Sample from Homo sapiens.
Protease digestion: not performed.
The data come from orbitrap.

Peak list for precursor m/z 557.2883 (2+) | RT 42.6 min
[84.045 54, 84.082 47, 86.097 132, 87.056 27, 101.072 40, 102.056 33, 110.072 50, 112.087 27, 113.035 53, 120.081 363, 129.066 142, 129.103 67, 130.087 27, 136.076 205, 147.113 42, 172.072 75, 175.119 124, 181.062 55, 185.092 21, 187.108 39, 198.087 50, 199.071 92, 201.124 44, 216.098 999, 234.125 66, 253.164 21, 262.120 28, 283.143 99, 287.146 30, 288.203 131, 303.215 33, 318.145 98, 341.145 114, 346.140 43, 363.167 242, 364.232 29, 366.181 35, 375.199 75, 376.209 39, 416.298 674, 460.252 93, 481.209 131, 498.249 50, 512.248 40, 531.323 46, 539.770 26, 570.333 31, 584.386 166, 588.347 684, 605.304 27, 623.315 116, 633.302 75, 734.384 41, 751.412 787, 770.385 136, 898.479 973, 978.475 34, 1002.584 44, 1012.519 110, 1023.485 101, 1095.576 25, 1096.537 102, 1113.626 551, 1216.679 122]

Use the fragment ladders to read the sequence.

A neutral mass of 1112.562 Da follows from the precursor at m/z 557.2883 with charge 2+.

y series, C-terminal residue first, counted from water plus a proton (19.018):
y1 147.113: +128.095 = K
y2 303.215: +156.102 = R
y3 416.298: +113.083 = L/I
y4 531.323: +115.025 = D
y5 588.347: +57.024 = G
y6 751.412: +163.065 = Y
y7 898.479: +147.067 = F
y8 1012.519: +114.040 = N
Whole peptide (MH+) minus the last y ion: 101.05 = T

b series | from N-terminus | start H+ (1.007):
b2 216.098: +215.091 = a mass that would fit N + T, or Q + S
b3 363.167: +147.069 = F

The match is the peptide TNFYGDLRK. Its calculated mass is 1112.561 Da. The ladders do not distinguish L from I.

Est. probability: 0.99
Interpreted peaks: 147.113 y1, 303.215 y2, 416.298 y3, 531.323 y4, 588.347 y5, 751.412 y6, 376.209 y6(2+), 898.479 y7, 1012.519 y8, 216.098 b2, 363.167 b3, 129.103 y1-H2O, 130.087 y1-NH3, 570.333 y5-H2O, 734.384 y6-NH3, 498.249 y8-NH3(2+), 198.087 b2-H2O, 199.071 b2-NH3, 346.140 b3-NH3, 234.125 internal NF-CO, 262.120 internal NF, 84.082 imm(K-NH3), 86.097 imm(L/I), 87.056 imm(N), 112.087 imm(R-NH3), 120.081 imm(F), 136.076 imm(Y)